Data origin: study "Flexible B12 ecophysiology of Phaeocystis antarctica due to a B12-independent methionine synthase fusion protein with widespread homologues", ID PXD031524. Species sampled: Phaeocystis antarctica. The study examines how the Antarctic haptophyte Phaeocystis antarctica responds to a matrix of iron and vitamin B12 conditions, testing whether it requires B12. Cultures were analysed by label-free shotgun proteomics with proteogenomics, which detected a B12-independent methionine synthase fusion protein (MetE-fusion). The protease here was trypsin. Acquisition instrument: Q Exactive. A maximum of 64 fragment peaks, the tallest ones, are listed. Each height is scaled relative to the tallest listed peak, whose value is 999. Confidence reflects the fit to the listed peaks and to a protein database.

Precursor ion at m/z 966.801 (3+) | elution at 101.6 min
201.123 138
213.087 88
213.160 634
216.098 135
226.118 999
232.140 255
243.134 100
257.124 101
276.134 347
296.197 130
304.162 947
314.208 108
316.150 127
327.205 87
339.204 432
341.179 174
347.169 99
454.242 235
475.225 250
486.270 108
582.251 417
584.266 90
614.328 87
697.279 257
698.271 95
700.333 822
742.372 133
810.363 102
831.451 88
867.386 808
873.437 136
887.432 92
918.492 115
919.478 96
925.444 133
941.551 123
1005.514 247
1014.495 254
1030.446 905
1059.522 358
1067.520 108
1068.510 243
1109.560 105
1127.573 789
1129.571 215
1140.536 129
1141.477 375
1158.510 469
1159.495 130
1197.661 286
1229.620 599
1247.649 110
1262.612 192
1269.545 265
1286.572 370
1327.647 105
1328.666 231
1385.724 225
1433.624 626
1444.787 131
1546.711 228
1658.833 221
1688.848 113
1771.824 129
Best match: VLSQPDKDMLPQIFQQYGLDYDER
How sure: highly likely, 90%
Elemental formula: C129H196N32O42S
Monoisotopic mass: 2897.3906 Da
Backbone bonds with an ion: 13 of 23
Species: Phaeocystis antarctica
Interpreted peaks:
int(QP) 226.118
y2+ 304.162
y8+ 1030.446
int(PDKDML) 700.333
y7+ 867.386
b10+ 1127.573
b2+ 213.160
y11+ 1433.624
y9+ 1158.510
int(LPQ) 339.204
y4+ 582.251
y9-NH3+ 1141.477
y10+ 1286.572
int(FQ) 276.134
y10-NH3+ 1269.545
y5+ 697.279
b9+ 1014.495
y12+ 1546.711
int(LS) 201.123
int(SQ) 216.098
y14+ 1771.824
int(PQIF) 486.270
b10-H2O+ 1109.560
y6+ 810.363
int(QQ) 257.124
int(PD) 213.087
int(PQIFQ) 614.328